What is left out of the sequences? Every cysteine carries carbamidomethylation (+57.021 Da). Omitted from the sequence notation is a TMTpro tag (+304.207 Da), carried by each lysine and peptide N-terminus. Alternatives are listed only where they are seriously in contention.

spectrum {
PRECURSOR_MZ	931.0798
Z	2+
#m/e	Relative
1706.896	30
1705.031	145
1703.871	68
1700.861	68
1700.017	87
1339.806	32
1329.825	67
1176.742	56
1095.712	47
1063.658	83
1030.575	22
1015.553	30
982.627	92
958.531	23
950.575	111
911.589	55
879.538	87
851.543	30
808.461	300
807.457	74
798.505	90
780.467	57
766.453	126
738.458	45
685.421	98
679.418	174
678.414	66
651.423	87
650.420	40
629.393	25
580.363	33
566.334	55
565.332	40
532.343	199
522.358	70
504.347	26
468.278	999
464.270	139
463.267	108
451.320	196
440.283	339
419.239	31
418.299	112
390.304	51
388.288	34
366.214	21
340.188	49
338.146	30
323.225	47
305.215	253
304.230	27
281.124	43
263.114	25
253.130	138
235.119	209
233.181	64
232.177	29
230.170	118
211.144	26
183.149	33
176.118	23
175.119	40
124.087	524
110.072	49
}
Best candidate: LNPHLAILYAK [99%]
Chemical formula: C76[13C]14H147N17[15N]4O20
Error: -1.7 ppm
Matched intensity: 32%
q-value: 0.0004
Species: Python bivittatus
Peak annotations: 305.22 [cleaved tag], 532.34 [b2], 451.32 [y1], 766.45 [b4], 418.30 [b1], 950.58 [b6], 685.42 [y3], 982.63 [y6], 798.51 [y4], 879.54 [b5], 1063.66 [b7], 522.36 [y2], 1329.83 [y9], 1176.74 [b8], 911.59 [y5], 390.30 [a1], 110.07 [immonium H], 1095.71 [y7], 738.46 [a4], 580.36 [b8-NH3++], 1339.81 [b9], 419.24 [int. PHLA], 851.54 [a5], 504.35 [a2], 629.39 [b3]

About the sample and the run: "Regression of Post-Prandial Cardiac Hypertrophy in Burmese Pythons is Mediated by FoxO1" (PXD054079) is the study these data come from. The sample was sourced from Python bivittatus. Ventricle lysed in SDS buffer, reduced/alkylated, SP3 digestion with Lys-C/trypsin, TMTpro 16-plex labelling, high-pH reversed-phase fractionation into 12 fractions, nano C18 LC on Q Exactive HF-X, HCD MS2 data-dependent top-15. Recorded for this sample: material: heart ventricle tissue; mixed: pooled feeding timepoints (TMT multiplex). Proteins were digested with trypsin. Data acquired on Q Exactive HF-X. The peak lists were processed by MaxQuant, which moves fragments of known charge to their 1+ m/z.